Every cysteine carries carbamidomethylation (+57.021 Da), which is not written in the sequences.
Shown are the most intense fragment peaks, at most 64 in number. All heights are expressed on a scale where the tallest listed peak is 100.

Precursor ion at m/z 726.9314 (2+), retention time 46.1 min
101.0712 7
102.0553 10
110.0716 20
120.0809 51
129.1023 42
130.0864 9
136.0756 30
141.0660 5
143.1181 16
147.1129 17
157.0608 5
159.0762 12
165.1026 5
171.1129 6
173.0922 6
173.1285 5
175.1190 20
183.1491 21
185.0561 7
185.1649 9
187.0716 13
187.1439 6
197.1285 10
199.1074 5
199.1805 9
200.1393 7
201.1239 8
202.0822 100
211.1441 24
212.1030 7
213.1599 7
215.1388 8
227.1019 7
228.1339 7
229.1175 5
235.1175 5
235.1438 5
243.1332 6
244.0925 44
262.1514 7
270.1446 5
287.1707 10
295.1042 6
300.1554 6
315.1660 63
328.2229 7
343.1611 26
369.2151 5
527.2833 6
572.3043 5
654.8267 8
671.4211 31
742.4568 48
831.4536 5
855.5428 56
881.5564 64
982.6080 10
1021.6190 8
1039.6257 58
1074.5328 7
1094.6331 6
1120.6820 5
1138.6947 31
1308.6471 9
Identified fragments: 175.1190 = y1; 881.5564 = y8; 982.6080 = y9; 1039.6257 = y10; 1138.6947 = y11; 202.0822 = b2; 315.1660 = b3; 572.3043 = b6; 1021.6190 = y10-18; 1120.6820 = y11-18; 185.0561 = b2-17; 287.1707 = a3; 270.1446 = int TPA; 101.0712 = immonium Q
Best hit: SNIVGTPAALLLQR (fairly high, 90%)
PTMs: none
Molecular formula: C64H113N19O19
Theoretical neutral mass: 1451.8460 Da
Mass error: +1.5 ppm
Bond coverage: 6 of 13
Residues the ladder does not order: S1-N2, P7-Q13

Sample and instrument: Sample species: Nicotiana benthamiana. The study searches for proteins that interact with lipid droplet biogenesis factors in plants. GFP-tagged Arabidopsis LDIP and SEIPIN1 (with or without co-expressed LEC2) or free GFP were transiently expressed in Nicotiana benthamiana leaves and captured on GFP-Trap beads, and co-purified proteins were identified by mass spectrometry. Leaf lysate GFP-Trap affinity capture, SDS elution, stacking-gel concentration, reduction/alkylation, in-gel trypsin digestion; nanoLC (EASY-nLC 1000, PepMap C18) MS/MS on Q Exactive. Sample conditions: material: leaf GFP affinity capture eluate; extract: GFP-Trap pull-down, in-gel trypsin digest. The proteins underwent trypsin digestion. Measurements were performed with Q Exactive as the instrument.